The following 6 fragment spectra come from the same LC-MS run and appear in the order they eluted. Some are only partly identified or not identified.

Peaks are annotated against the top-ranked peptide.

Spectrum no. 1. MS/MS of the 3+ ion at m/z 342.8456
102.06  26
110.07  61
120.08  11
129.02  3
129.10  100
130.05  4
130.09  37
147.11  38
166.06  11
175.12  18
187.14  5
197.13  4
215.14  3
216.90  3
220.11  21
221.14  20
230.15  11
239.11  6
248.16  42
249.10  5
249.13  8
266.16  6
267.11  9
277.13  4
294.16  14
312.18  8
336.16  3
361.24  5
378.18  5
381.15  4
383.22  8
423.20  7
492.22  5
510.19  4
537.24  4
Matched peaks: 102.06 (immonium E) | 110.07 (immonium H) | 129.10 (a1) | 130.09 (y1-NH3) | 147.11 (y1) | 187.14 (internal-IT-CO) | 197.13 (internal-IT-H2O) | 215.14 (internal-IT) | 230.15 (y2-H2O) | 239.11 (internal-HE-CO) | 248.16 (y2) | 249.10 (internal-HE-H2O) | 266.16 (a2) | 267.11 (internal-HE) | 294.16 (b2) | 361.24 (y3) | 381.15 (internal-HEN) | 423.20 (b3) | 510.19 (internal-HENE) | 537.24 (b4)
Putative peptide: (cam)-VHENEITK
Estimated confidence: 0.70

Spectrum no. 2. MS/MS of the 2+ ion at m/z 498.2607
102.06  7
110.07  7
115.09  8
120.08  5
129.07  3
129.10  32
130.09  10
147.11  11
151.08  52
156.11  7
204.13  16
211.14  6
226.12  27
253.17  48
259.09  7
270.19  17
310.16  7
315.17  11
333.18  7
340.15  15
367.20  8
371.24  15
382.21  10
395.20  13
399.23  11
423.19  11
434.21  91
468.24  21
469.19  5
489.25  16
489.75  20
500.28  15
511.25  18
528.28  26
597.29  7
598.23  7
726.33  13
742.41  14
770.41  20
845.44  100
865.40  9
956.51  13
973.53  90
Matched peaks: 102.06 (immonium E) | 129.10 (y1-H2O) | 130.09 (y1-NH3) | 147.11 (y1) | 204.13 (y2) | 253.17 (b2-NH3) | 270.19 (b2) | 371.24 (a3) | 382.21 (b3-NH3) | 399.23 (b3) | 468.24 (y4) | 489.25 (prec-H2O²⁺) | 489.75 (prec-NH3²⁺) | 500.28 (a4) | 511.25 (b4-NH3) | 528.28 (b4) | 597.29 (y5) | 726.33 (y6) | 865.40 (y7-NH3)
Putative peptide: LREEIEGK + a sodium ion in place of a proton (+21.982 Da) (site open)
Estimated confidence: 0.90

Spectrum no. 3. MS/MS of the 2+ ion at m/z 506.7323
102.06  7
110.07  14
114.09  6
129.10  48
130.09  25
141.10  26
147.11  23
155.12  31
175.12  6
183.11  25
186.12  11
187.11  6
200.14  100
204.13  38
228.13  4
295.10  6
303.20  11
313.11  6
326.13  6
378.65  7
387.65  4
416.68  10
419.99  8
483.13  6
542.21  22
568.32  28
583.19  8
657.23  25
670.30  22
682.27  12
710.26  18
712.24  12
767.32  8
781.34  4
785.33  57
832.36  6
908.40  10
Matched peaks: 102.06 (immonium E) | 129.10 (y1-H2O) | 130.09 (y1-NH3) | 147.11 (y1) | 186.12 (y2-H2O) | 187.11 (y2-NH3) | 200.14 (a2) | 204.13 (y2) | 228.13 (b2) | 303.20 (y3) | 326.13 (b3-NH3) | 483.13 (internal-DSE(na)E) | 670.30 (y6) | 682.27 (a6) | 710.26 (b6) | 767.32 (y7-H2O) | 785.33 (y7)
Putative peptide: NIDSEEVGK with a sodium ion in place of a proton (+21.982 Da); the site is not settled
Estimated confidence: 0.90

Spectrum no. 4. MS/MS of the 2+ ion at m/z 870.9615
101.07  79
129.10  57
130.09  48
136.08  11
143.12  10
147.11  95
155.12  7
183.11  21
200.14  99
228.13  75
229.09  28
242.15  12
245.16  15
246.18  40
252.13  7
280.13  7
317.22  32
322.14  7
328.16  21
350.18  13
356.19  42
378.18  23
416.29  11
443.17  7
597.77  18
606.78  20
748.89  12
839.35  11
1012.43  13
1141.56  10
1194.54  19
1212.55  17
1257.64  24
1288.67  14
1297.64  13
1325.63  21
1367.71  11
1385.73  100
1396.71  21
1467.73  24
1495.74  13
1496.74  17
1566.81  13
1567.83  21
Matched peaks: 101.07 (immonium Q) | 129.10 (y1-H2O) | 130.09 (y1-NH3) | 136.08 (immonium Y) | 147.11 (y1) | 200.14 (a2) | 228.13 (b2) | 242.15 (internal-LQ) | 246.18 (y2) | 317.22 (y3) | 356.19 (b3) | 416.29 (y4) | 748.89 (y14-NH3²⁺) | 1012.43 (b9) | 1194.54 (b11-H2O) | 1212.55 (b11) | 1288.67 (y12) | 1297.64 (a12) | 1325.63 (b12) | 1367.71 (y13-H2O) | 1385.73 (y13) | 1495.74 (b14) | 1496.74 (b14+i)
Putative peptide: NLQPGSEYTVTLVAVK and a sodium ion in place of a proton (+21.982 Da), position not fixed by the fragments
Estimated confidence: 0.90

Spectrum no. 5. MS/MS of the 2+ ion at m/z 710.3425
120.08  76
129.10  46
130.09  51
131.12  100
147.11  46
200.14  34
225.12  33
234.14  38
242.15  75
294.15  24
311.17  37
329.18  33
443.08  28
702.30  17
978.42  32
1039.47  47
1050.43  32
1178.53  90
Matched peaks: 120.08 (immonium F) | 129.10 (y1-H2O) | 130.09 (y1-NH3) | 147.11 (y1) | 225.12 (b2-NH3) | 234.14 (y2) | 242.15 (b2) | 311.17 (b3-H2O) | 329.18 (b3) | 702.30 (y6) | 978.42 (y8) | 1039.47 (b9) | 1178.53 (y10)
Putative peptide: LQSLFESPDFSK plus a sodium ion in place of a proton (+21.982 Da), site not determined
Estimated confidence: 0.90

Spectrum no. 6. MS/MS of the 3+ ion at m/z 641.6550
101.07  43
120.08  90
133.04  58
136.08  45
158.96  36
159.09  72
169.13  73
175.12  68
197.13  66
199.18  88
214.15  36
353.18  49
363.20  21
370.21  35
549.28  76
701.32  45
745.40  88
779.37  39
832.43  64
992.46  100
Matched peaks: 101.07 (a1) | 120.08 (immonium F) | 133.04 (immonium C(cam)) | 159.09 (immonium W) | 169.13 (internal-PV-CO) | 175.12 (y1) | 197.13 (internal-PV) | 214.15 (a2) | 353.18 (b3-NH3) | 363.20 (y3) | 370.21 (b3) | 549.28 (y4) | 701.32 (b6-H2O) | 745.40 (y6) | 992.46 (y8)
Putative peptide: QIQSFDIVC(cam)SPVWTSR
Estimated confidence: 0.90

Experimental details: Taxon: Mus musculus. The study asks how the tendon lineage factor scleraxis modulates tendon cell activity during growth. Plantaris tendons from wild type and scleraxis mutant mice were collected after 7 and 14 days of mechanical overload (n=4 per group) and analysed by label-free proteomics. Conditions of this sample: material: plantaris tendon; genotype: wild type; treatment: mechanical overload; time: 14 days overload; extract: 4 M guanidine-HCl soluble fraction. Proteolysis was carried out with trypsin. Data acquired on Q Exactive.